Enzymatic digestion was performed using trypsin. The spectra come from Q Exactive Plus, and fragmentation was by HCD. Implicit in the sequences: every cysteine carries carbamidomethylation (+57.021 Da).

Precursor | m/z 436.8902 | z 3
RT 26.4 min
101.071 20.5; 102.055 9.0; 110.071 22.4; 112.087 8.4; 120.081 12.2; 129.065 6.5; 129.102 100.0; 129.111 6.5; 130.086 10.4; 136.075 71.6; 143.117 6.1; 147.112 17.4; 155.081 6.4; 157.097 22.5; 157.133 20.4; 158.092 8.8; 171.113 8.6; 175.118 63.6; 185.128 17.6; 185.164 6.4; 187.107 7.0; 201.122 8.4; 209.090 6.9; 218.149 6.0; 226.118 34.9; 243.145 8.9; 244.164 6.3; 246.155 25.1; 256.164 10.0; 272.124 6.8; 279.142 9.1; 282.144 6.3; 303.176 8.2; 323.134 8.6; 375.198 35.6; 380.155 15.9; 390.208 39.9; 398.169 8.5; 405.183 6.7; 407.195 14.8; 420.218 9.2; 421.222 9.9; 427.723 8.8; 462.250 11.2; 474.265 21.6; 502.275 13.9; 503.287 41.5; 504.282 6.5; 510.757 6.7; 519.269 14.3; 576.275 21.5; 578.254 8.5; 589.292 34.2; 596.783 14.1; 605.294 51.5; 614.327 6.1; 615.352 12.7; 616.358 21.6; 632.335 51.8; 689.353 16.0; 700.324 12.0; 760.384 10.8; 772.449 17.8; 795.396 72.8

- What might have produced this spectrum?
  VGDNKYEISQR [0.99]

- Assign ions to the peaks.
  y1 175.118, y2 303.176, y3 390.208, y4 503.287, y5 632.335, y6 795.396, y7 2+ 462.250, y8 2+ 519.269, y10 2+ 605.294, b2 157.097, b3 272.124, y1-NH3 158.092, y4-H2O 2+ 243.145, y5-H2O 614.327, y8-NH3 2+ 510.757, y10-NH3 2+ 596.783, a2 129.102, int(IS) 201.122, imm. Q 101.071, imm. E 102.055, imm. R-NH3 112.087, imm. Y 136.075

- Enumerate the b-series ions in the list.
  b2 and b3.

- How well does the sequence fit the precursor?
  From the calculated m/z, 436.8896, an error of +1.4 ppm follows.

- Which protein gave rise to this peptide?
  MPN domain-containing protein (AXG93_2782s1180, A0A176WRR5), residues 2 to 12; the same sequence is also encoded elsewhere (other genes: 1).

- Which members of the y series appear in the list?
  y1, y2, y3, y4, y5, y6, y7, y8 and y10.